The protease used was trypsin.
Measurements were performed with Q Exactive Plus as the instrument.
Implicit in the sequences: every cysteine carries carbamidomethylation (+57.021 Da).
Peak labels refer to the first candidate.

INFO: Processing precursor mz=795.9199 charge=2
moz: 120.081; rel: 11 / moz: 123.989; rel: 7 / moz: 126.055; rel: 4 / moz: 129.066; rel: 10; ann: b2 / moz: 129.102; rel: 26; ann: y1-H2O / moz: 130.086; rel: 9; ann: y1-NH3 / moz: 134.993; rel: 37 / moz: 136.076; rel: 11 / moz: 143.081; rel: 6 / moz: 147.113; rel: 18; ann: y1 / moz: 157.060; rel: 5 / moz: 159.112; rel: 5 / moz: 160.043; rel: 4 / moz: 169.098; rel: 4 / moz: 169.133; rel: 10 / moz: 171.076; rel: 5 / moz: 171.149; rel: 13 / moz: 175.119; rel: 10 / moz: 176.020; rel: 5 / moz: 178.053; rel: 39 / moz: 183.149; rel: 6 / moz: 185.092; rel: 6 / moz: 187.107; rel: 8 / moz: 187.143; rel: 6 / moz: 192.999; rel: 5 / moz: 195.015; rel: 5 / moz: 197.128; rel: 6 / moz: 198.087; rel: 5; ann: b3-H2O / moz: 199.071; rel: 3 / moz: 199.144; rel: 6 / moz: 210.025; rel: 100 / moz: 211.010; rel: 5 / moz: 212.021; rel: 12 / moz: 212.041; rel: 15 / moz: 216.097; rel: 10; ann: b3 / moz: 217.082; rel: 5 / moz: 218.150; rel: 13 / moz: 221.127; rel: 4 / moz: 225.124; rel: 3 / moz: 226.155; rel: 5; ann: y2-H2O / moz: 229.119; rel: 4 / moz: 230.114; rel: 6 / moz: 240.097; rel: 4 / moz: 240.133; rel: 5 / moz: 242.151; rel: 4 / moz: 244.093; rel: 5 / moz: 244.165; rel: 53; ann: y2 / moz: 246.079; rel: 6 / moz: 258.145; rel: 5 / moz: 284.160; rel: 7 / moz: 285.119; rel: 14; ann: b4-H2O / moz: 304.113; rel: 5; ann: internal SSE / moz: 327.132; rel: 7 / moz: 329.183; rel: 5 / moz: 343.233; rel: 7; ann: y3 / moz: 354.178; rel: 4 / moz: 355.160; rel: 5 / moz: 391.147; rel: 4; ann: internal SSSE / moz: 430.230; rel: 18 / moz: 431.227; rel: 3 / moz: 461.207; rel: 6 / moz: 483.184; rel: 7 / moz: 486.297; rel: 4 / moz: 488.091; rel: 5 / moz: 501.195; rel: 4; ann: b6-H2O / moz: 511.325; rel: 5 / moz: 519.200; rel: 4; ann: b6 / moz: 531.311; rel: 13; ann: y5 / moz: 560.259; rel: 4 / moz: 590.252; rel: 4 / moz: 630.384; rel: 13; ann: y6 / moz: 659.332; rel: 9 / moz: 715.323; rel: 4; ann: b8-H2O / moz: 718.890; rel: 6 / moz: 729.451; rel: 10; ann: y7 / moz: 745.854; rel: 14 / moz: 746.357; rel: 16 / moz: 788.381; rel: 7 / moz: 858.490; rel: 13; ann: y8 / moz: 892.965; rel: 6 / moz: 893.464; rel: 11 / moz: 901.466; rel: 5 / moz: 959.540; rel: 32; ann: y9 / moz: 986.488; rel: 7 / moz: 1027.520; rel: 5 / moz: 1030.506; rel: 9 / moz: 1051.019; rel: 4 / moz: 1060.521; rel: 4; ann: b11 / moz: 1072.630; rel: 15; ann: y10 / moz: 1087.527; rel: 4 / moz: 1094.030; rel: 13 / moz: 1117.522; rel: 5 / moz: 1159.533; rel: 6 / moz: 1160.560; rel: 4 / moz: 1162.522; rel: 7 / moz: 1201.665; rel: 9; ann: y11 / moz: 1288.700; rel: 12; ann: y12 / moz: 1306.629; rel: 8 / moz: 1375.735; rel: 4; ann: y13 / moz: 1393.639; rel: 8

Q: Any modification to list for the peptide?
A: No modifications to list.

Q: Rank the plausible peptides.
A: GASSSELTEVVSTVPK [very likely]